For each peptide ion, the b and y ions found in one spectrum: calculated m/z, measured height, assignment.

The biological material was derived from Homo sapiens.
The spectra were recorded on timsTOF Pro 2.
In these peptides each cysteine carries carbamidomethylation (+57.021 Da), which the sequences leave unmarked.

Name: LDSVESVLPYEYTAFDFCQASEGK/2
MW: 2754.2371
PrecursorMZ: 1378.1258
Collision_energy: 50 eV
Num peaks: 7
420.209 100 y4
491.246 37 y5
544.261 26 b5
730.362 34 b7
843.446 61 b8
926.404 36 y8
1496.716 51 b13

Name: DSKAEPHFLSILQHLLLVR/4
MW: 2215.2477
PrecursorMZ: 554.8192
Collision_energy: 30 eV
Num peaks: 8
402.198 27 b4
456.714 100 b8²⁺
500.355 46 y4
531.241 24 b5
556.772 16 b10²⁺
613.440 13 y5
652.924 25 y11²⁺
750.498 17 y6

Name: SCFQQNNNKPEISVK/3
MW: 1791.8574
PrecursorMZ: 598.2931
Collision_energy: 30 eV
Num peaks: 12
333.213 22 y3
446.297 13 y4
575.340 63 y5
635.841 15 y11²⁺
672.393 100 y6
699.870 61 y12²⁺
765.298 25 b6
773.405 23 y13²⁺
800.488 11 y7
853.420 26 y14²⁺
1121.479 26 b9
1142.616 23 y10

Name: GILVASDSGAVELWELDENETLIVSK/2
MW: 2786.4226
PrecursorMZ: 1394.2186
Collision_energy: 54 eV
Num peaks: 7
333.213 82 y3
446.297 100 y4
743.393 32 b8
970.520 53 b11
1260.668 87 y11
1398.726 63 b14
1688.874 26 y14

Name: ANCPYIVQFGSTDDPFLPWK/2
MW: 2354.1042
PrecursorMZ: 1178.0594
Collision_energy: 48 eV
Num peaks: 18
346.118 67 b3
430.245 66 y3
543.329 18 y4
606.234 82 b5
719.318 64 b6
787.450 34 y6
818.387 32 b7
902.477 34 y7
946.445 14 b8
1093.514 32 b9
1150.535 32 b10
1205.584 100 y10
1262.605 34 y11
1409.674 15 y12
1453.642 18 b13
1537.732 41 y13
1568.669 16 b14
1636.801 32 y14

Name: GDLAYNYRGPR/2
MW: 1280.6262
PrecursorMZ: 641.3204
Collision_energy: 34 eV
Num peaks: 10
272.172 28 y2
286.140 46 b3
329.193 100 y3
357.177 58 b4
485.294 41 y4
648.358 37 y5
797.346 57 b7
953.448 52 b8
996.501 52 y8
1107.522 52 b10

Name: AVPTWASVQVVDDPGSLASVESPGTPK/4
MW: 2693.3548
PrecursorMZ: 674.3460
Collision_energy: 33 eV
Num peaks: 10
369.213 21 b4
407.719 100 y8²⁺
586.320 9 y6
663.849 41 y14²⁺
715.362 20 y7
812.430 58 b8
814.430 44 y8
877.944 9 y18²⁺
941.973 34 y19²⁺
1465.732 20 b14

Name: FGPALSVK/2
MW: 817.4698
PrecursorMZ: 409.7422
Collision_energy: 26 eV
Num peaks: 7
246.181 36 y2
333.213 39 y3
373.187 17 b4
446.297 46 y4
517.334 21 y5
614.387 72 y6
671.409 100 y7